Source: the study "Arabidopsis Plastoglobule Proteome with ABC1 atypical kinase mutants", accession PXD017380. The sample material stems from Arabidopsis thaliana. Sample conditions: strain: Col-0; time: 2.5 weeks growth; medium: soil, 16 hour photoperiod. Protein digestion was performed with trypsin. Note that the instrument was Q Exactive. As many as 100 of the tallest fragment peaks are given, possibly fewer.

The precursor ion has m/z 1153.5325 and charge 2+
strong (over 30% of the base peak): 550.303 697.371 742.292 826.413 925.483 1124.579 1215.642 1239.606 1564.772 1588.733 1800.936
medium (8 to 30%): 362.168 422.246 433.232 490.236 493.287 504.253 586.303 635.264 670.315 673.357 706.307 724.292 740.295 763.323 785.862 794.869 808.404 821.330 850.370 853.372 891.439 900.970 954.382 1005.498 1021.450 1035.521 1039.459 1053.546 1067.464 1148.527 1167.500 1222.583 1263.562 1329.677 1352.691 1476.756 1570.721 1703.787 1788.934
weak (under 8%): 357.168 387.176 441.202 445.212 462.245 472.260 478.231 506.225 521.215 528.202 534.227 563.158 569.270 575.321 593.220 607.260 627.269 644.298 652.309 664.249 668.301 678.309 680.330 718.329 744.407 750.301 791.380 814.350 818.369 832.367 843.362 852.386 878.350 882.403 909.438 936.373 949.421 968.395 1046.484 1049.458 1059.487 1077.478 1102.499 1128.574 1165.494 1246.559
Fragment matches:
422.246 → y3 +FQK
550.303 → y5 +GA
697.371 → y6 +F
826.413 → y7 +E
925.483 → y8 +V
1053.546 → y9 +Q
1124.579 → y10 +A
1239.606 → y11 +D
1352.691 → y12 +L
1564.772 → y14 +PD
852.386 → y15^2+ +D[Cation:Al]
1046.484 → y19^2+
362.168 → b3 +DVF
490.236 → b5 +AG
742.292 → b7 +ID[Cation:Al]
954.382 → b9 +PD
1067.464 → b10 +L
680.330 → y6-NH3
808.404 → y7-H2O
1035.521 → y9-H2O
1222.583 → y11-NH3
843.362 → y15-H2O^2+
724.292 → b7-H2O
821.330 → b8-H2O
936.373 → b9-H2O
1049.458 → b10-H2O
441.202 → internal PDLD
Best match: DVFAGIDPDLDAQVEFGAFQK + an aluminium ion in place of three protons (+23.958 Da) (site open)
Reliability: probable
Other contenders: n/a
Source protein: Photosystem II CP47 reaction center protein (psbB, P56777) | Neutral mass: 2305.050 Da